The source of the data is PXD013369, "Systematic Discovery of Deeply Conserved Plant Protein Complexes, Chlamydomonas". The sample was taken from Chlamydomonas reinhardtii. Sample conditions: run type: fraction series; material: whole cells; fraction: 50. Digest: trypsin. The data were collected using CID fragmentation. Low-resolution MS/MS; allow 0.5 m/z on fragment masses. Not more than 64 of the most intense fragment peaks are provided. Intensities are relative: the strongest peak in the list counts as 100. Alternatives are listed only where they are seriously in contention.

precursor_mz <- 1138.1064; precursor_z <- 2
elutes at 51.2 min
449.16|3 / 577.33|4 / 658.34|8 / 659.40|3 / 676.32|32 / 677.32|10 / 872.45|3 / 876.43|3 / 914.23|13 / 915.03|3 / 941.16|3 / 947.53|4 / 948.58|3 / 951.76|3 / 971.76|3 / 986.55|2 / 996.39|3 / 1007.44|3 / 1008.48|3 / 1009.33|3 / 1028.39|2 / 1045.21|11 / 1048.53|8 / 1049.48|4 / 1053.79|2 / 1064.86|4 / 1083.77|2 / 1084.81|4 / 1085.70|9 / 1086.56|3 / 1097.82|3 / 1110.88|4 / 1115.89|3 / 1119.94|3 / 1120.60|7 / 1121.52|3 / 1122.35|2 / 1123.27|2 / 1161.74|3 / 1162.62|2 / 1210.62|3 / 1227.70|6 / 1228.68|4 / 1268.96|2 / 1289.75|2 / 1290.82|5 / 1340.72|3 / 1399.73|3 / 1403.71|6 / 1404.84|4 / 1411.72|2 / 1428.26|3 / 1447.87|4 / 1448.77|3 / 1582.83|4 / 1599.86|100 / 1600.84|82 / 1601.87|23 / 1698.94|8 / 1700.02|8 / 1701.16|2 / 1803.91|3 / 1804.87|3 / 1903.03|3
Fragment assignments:
ion	m/z
y7	876.43
y8	947.53
y9	1048.53
y10	1161.74
y11	1289.75
y12	1403.71
y14	1599.86
y15	1698.94
y16++	914.23
b4	449.16
b5	577.33
b6	676.32
b8	872.45
b9	986.55
b11	1227.70
b13	1399.73
b16	1803.91
b17	1903.03
y14-NH3	1582.83
b6-H2O	658.34
b11-NH3	1210.62
b6 iso1	677.32
y8 iso1	948.58
y9 iso1	1049.48
y10 iso1	1162.62
b11 iso1	1228.68
y12 iso1	1404.84
y14 iso1	1600.84
y15 iso1	1700.02
b16 iso1	1804.87
Proposed peptide: GYLDKVPVNQITAC(+57.02)EDVILK (prob. 0.99)
Modified residues: carbamidomethylation on C14 | Calculated monoisotopic mass: 2274.1930 Da | Share of listed intensity explained: 71% | Bonds covered: 11 of 19 | From protein: ATP synthase subunit alpha (atpA, Q96550) | Protein positions: 514-533 | Protein's organism: Chlamydomonas reinhardtii | Precursor neutral mass: 2274.198 Da